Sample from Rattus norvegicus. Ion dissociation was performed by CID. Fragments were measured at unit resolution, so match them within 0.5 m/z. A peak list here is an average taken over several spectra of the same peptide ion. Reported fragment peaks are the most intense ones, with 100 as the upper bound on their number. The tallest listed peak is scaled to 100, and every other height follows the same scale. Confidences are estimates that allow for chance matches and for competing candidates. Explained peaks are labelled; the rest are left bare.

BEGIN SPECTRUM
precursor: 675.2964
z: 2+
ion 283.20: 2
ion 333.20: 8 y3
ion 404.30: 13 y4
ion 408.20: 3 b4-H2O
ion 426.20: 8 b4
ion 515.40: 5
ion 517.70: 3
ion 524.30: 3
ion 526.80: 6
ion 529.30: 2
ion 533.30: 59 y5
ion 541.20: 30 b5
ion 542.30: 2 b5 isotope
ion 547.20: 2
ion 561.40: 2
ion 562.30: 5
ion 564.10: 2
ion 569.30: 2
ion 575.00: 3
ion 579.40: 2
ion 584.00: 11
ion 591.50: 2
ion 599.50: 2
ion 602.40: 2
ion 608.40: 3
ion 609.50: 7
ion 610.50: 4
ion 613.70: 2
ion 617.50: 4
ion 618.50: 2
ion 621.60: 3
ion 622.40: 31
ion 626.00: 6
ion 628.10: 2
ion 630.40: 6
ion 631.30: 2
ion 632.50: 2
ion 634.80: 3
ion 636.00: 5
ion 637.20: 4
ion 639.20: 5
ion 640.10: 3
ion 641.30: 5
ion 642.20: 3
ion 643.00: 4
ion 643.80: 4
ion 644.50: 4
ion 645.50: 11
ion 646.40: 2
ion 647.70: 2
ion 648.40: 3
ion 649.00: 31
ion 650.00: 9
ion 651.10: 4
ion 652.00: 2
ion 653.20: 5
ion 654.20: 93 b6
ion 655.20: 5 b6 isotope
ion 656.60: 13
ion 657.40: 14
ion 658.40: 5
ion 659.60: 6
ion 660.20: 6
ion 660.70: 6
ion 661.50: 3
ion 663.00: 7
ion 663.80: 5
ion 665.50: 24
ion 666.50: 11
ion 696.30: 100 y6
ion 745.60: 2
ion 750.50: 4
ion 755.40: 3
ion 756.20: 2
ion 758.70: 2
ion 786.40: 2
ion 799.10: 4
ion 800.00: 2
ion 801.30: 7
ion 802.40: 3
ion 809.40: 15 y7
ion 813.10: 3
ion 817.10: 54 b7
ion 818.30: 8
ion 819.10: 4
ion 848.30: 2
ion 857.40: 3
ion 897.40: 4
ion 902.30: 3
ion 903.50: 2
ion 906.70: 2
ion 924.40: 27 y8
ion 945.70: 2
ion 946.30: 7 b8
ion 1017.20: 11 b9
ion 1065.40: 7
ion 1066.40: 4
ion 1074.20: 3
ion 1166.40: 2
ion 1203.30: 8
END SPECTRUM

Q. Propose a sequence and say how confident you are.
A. Q[-17.0265]DAQDLYEAGEK
Estimated confidence: 99%

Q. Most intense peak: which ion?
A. The ion y6 accounts for m/z 696.30: the last 6 residues (YEAGEK), charge 1+.